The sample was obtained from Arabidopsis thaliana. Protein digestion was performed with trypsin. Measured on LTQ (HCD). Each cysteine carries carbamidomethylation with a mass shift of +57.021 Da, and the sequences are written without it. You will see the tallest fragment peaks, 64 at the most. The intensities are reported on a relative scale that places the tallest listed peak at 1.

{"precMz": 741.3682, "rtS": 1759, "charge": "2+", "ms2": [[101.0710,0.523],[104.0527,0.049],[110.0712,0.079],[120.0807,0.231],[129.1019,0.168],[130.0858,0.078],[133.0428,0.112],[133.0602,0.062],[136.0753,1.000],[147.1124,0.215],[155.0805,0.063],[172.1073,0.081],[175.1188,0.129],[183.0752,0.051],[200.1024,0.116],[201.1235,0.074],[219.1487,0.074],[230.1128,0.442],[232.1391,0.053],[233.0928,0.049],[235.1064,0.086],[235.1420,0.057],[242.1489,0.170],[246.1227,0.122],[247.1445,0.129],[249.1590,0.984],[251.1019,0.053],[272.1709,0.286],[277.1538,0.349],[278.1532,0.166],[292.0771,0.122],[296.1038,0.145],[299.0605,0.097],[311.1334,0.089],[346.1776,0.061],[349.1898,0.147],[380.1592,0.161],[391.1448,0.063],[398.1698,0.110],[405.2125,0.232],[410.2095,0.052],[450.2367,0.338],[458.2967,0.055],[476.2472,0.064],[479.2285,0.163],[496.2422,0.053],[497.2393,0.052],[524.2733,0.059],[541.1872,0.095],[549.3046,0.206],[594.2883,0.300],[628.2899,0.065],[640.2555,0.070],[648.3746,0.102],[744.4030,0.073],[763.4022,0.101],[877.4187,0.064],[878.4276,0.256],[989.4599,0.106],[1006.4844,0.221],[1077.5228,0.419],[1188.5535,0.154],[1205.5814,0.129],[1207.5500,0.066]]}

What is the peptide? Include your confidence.
1. YLQAQDDVVTAMK: 99%

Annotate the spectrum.
147.1124 [y1] | 278.1532 [y2] | 349.1898 [y3] | 450.2367 [y4] | 549.3046 [y5] | 648.3746 [y6] | 763.4022 [y7] | 878.4276 [y8] | 1006.4844 [y9] | 1077.5228 [y10] | 1205.5814 [y11] | 277.1538 [b2] | 405.2125 [b3] | 476.2472 [b4] | 129.1019 [y1-H2O] | 130.0858 [y1-NH3] | 989.4599 [y9-NH3] | 1188.5535 [y11-NH3] | 594.2883 [y11-H2O²⁺] | 249.1590 [a2] | 172.1073 [int. QA-CO] | 200.1024 [int. QA] | 201.1235 [int. VT] | 242.1489 [int. LQ] | 101.0710 [imm. Q] | 104.0527 [imm. M] | 136.0753 [imm. Y]

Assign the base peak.
Peak m/z 136.0753 -> imm. Y: the immonium ion of tyrosine.

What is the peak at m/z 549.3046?
Assignment for m/z 549.3046: y5, i.e. the last 5 residues (VTAMK), charge 1+.